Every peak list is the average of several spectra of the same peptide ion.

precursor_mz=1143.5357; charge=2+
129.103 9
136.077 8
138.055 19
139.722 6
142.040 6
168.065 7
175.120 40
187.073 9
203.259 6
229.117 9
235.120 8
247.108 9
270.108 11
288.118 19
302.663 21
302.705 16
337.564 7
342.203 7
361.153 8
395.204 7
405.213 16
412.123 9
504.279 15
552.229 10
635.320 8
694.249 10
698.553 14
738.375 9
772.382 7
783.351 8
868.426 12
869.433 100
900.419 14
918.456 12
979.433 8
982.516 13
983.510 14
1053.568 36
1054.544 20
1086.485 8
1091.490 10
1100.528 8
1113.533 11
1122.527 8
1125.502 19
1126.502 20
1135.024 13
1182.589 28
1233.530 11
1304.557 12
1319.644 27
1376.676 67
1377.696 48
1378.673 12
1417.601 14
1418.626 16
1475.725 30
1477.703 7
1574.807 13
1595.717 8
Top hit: GETYTC(cam)VVGHEALPHMVTER (near certain, 99%)
Modifications: carbamidomethylation on C6 | Chemical formula: C97H152N28O32S2 | Monoisotopic mass: 2285.0569 Da | Matched intensity: 64%
Fragment annotation:
imm(Y)	136.077
y1	175.120
b2	187.073
internal-PH	235.120
b3-H2O	270.108
b3	288.118
internal-TC(cam)V	361.153
y3	405.213
y4	504.279
b5	552.229
y5	635.320
b6-H2O	694.249
y13 2+	738.375
y6	772.382
y7	869.433
y16 2+	918.456
y8	982.516
y8 isotope	983.510
y9	1053.568
b10-H2O	1086.485
parent-NH3 2+	1135.024
y10	1182.589
b11	1233.530
b12	1304.557
y11	1319.644
y12	1376.676
y12 isotope	1377.696
y13	1475.725
y14	1574.807

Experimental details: Taxon: Escherichia coli. The peptide ions were fragmented by HCD.